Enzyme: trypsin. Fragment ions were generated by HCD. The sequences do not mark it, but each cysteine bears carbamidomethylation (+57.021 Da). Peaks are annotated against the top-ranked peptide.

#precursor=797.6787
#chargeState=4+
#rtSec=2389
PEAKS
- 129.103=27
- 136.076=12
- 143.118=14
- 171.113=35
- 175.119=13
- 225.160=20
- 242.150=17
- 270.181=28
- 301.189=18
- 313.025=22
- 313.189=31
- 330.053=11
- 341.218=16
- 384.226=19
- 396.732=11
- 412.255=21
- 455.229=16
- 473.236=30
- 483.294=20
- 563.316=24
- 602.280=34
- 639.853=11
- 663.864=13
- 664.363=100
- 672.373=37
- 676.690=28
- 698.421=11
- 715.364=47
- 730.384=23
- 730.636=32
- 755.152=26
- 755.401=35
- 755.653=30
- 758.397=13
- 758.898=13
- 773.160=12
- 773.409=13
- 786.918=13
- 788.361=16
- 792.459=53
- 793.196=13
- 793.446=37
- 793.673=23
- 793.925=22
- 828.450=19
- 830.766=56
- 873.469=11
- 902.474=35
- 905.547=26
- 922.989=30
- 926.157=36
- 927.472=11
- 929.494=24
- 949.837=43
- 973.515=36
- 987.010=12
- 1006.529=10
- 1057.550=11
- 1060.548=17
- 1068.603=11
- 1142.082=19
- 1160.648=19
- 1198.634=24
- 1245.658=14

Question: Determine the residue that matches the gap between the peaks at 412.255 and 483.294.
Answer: For a gap of 71.039, the match is alanine (A), with residue mass 71.037.

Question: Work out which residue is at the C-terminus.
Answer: R, that is, arginine.

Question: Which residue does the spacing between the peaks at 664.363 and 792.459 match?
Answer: Gap: 128.096 | Match: lysine (K) | Residue mass: 128.095

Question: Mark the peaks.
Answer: 136.08 immonium Y, 143.12 a2, 171.11 b2, 175.12 y1, 242.15 int AVA, 270.18 b3, 313.19 int SKP, 341.22 b4, 384.23 int ASKP, 396.73 y7++, 412.26 b5, 483.29 b6, 563.32 y5, 663.86 y11-NH3++, 664.36 y6, 672.37 y11++, 676.69 y17+++, 698.42 b8, 730.38 y26++++, 730.64 y26++++ iso1, 755.15 y27++++, 755.40 y27++++ iso1, 755.65 y27++++ iso2, 758.40 y13++, 758.90 y13++ iso1, 792.46 y7, 828.45 b16-NH3++, 830.77 y21+++, 873.47 y22+++, 902.47 y23+++, 905.55 y8, 922.99 b18++, 926.16 y24+++, 949.84 y25+++, 973.52 y26+++, 987.01 b19++, 1006.53 y27+++, 1060.55 b20++, 1068.60 y9, 1142.08 b21++, 1160.65 b12, 1198.63 b22++, 1245.66 y21++

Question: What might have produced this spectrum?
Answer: VAVAAASKPHVEIRQDGDQFYIKTSTTVR
Confidence: confident
Also possible: n/a